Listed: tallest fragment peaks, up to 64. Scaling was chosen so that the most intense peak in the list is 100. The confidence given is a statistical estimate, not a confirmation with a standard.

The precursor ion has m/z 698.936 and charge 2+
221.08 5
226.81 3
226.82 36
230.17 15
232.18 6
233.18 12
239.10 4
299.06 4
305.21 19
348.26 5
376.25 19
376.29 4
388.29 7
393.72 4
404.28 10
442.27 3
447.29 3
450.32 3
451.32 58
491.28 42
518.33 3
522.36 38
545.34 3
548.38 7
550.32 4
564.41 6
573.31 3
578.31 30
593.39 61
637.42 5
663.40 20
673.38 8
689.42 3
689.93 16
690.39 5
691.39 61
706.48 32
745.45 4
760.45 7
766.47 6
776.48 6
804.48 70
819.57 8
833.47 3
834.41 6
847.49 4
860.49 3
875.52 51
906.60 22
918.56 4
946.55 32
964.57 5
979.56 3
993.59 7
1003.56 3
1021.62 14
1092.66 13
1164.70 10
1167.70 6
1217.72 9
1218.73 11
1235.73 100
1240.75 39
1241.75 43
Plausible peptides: {"[+304.2071]-ADSLIAAK[+304.2071]": 0.99}
Formula: C50[13C]14H111N11[15N]4O18; Explained intensity: 59%; Cleavages seen: 7 of 7; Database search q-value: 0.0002; Protein match: Carbamoyl phosphate synthase small chain (carA, Q6MPJ7); Residues: 138-145; Measured neutral mass: 1395.857 Da
Explained peaks:
221.08 5 ?
226.81 3 ?
226.82 36 ?
230.17 15 ?
232.18 6 ?
233.18 12 ?
239.10 4 ?
299.06 4 ?
305.21 19 cleaved tag
348.26 5 a1
376.25 19 b1
376.29 4 ?
388.29 7 ?
393.72 4 ?
404.28 10 ?
442.27 3 ?
447.29 3 ?
450.32 3 ?
451.32 58 y1
491.28 42 b2
518.33 3 ?
522.36 38 y2
545.34 3 ?
548.38 7 ?
550.32 4 a3
564.41 6 ?
573.31 3 ?
578.31 30 b3
593.39 61 y3
637.42 5 ?
663.40 20 a4
673.38 8 b4-H2O
689.42 3 ?
689.93 16 parent-H2O++
690.39 5 ?
691.39 61 b4
706.48 32 y4
745.45 4 ?
760.45 7 ?
766.47 6 ?
776.48 6 a5
804.48 70 b5
819.57 8 y5
833.47 3 ?
834.41 6 ?
847.49 4 ?
860.49 3 ?
875.52 51 b6
906.60 22 y6
918.56 4 a7
946.55 32 b7
964.57 5 ?
979.56 3 ?
993.59 7 ?
1003.56 3 ?
1021.62 14 y7
1092.66 13 ?
1164.70 10 ?
1167.70 6 ?
1217.72 9 ?
1218.73 11 ?
1235.73 100 ?
1240.75 39 ?
1241.75 43 ?

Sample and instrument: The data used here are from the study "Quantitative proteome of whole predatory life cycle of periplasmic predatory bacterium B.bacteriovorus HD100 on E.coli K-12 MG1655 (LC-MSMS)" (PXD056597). Source organism: Bdellovibrio bacteriovorus HD100. Sample conditions: strain: HD100 and K-12 MG1655; material: cell pellet; genotype: wild type; medium: Ca/HEPES buffer. Digestion protease: trypsin. The instrument in this experiment was Orbitrap Fusion Lumos.